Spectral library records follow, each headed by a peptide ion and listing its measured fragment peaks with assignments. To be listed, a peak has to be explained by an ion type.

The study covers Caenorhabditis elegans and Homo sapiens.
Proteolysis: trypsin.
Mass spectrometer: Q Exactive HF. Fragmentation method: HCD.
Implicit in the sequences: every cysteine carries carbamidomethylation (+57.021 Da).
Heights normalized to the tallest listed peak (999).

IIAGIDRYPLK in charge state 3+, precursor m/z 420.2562
112.0872 63 imm. R-NH3
129.1025 613 y1-H2O
130.0865 561 y1-NH3
136.0759 294 imm. Y
147.1130 836 y1
199.1807 999 a2
227.1760 200 b2
242.1505 95 internal-IAG
260.1977 98 y2
357.2512 185 y3
481.2773 179 y8++
516.7958 397 y9++
573.3378 75 y10++
791.4407 139 y6
961.5488 220 y8
1032.5875 156 y9
How sure: 0.99